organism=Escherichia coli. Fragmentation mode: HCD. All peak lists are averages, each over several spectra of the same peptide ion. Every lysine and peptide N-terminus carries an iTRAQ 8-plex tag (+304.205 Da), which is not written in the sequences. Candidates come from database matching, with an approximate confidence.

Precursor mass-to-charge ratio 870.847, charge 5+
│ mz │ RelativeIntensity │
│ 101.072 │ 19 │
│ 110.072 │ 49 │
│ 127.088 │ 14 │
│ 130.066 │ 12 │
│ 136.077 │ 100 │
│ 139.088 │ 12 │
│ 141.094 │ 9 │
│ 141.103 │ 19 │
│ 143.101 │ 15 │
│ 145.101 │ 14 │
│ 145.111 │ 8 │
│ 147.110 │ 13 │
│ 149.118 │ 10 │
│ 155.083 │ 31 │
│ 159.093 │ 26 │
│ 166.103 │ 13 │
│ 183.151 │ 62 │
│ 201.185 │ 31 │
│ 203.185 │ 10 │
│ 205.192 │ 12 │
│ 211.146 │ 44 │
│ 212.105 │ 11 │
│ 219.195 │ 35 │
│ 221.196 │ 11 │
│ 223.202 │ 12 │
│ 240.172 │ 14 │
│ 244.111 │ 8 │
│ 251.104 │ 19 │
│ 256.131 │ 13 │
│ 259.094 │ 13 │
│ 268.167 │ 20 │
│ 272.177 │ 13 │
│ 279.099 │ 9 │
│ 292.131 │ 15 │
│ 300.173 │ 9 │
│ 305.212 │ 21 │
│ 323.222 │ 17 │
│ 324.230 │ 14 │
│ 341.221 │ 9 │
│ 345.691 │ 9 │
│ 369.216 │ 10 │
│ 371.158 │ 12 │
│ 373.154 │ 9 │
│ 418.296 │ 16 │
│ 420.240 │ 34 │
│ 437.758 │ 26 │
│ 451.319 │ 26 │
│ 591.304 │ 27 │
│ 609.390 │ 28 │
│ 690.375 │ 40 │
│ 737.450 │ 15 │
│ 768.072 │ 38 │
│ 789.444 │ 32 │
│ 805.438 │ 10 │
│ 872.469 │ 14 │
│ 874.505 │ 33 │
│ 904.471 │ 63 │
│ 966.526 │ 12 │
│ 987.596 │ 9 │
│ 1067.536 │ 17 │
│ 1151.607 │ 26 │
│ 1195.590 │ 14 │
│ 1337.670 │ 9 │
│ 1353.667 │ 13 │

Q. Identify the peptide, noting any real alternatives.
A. N[+0.9840]GNVVDYQTGPIIWGEPGTN[+0.9840]GQHAFYQLIHQGTK (confidence 98%)

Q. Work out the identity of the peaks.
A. imm(Y) = 136.077, b6 = 904.471, internal PI-CO = 183.151, imm(H) = 110.072, internal PI = 211.146, b4 = 690.375, y18^3 = 768.072, b1 = 420.240, y5 = 874.505, b5 = 789.444, internal GP = 155.083, y3 = 609.390, b3 = 591.304, y5^2 = 437.758, y1 = 451.319, y18^2 = 1151.607, imm(W) = 159.093, tag ion = 305.212, internal GPI = 268.167, internal DY-CO = 251.104, imm(Q) = 101.072, b7 = 1067.536, y4 = 737.450, internal YQ = 292.131, internal GP-CO = 127.088, b8 = 1195.590, internal PII = 324.230, b10 = 1353.667, internal TGP = 256.131, internal IW-CO = 272.177, y14^2 = 966.526, internal PGTN[+0.9840] = 371.158, internal TGPI = 369.216, y21^2 = 1337.670, y6 = 987.596, internal DY = 279.099, internal WGE = 373.154, internal IW = 300.173, internal WG = 244.111

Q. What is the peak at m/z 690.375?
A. That's b4 at m/z 690.375, in other words the first 4 residues (NGNV), charge 1+.

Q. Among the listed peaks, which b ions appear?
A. b1, b3, b4, b5, b6, b7, b8 and b10.